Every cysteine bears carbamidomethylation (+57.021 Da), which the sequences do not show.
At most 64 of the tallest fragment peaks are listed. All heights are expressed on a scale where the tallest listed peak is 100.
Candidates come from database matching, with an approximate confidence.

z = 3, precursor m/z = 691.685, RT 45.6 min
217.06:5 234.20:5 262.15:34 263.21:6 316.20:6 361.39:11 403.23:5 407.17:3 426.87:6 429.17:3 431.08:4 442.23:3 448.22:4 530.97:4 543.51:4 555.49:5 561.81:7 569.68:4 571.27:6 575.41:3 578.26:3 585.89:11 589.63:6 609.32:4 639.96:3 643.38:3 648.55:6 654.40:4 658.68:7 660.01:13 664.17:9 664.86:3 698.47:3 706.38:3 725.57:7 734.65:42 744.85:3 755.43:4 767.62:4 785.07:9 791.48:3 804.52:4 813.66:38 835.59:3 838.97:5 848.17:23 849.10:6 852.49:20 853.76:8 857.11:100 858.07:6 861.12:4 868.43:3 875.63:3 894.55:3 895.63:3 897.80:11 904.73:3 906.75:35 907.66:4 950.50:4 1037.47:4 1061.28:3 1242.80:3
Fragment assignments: 234.20: a2 | 262.15: b2 | 361.39: b3 | 448.22: b4 | 561.81: b10^2 | 660.01: b12^2 | 734.65: y12^2 | 755.43: y6 | 785.07: y13^2 or b14^2 | 813.66: y14^2 | 848.17: y15-18^2 | 852.49: y7 | 857.11: y15^2 | 897.80: y16-18^2 or y16-17^2 | 906.75: y16^2 | 1242.80: y10
Match: FNVSGTPQQYVPYSTTRK
How sure: 0.90
Modified residues: none | Formula: C93H141N25O29 | Intensity explained: 63% | Bond coverage: 8 of 17 | Protein: NADH dehydrogenase [ubiquinone] 1 alpha subcomplex subunit 12 (NDUFA12, A0A4X1SJF2) | Organism: Sus scrofa

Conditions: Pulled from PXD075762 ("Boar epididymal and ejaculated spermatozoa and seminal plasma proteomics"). Source species: Sus scrofa domesticus. Recorded for this sample: strain: Pietrain; material: epididymal spermatozoa; health: mature fertile; fraction: gel band 17; extract: SDS extraction, SDS-PAGE in-gel tryptic digest. The peptides come from proteins digested with trypsin. Instrument used: LTQ Orbitrap Velos. Fragmentation used: CID. Low-resolution MS/MS; allow 0.5 m/z on fragment masses.